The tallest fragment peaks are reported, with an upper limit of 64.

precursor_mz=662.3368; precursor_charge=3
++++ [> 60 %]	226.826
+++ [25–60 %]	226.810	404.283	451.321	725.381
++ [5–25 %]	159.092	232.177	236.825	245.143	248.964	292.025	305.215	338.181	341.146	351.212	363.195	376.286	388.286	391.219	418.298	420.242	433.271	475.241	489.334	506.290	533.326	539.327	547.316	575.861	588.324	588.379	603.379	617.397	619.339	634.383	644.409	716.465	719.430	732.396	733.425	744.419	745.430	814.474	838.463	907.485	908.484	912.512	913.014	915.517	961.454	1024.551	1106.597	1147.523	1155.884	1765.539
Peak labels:
  725.381 y5
  961.454 b7
  305.215 cleaved tag
  588.324 y4
  159.092 imm(W)
  363.195 y5++
  838.463 y6
  475.241 y3
  506.290 b3
  341.146 internal PEN
  1024.551 y7
  1147.523 b8
  338.181 y2
Best hit: (tmtpro)-GSGPENDWLHLHYR
Certainty: 99%
PTMs: a TMTpro tag on the N-terminus
Elemental formula: C83[13C]7H130N24[15N]2O25
Intensity explained: 26%
Bond coverage: 7 of 13
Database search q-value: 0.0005
Protein match: 2-oxoisovalerate dehydrogenase subunit alpha (Bd0972, Q6MP90)
Residues the ladder does not order: G1-G3, P4-D7, Y13-R14

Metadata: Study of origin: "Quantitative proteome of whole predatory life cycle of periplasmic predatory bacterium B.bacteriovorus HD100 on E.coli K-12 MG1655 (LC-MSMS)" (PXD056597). This sample is of Bdellovibrio bacteriovorus HD100 origin. Sample details: strain: HD100 and K-12 MG1655; material: cell pellet; genotype: wild type; medium: Ca/HEPES buffer. enzyme=trypsin. Which instrument? Orbitrap Fusion Lumos.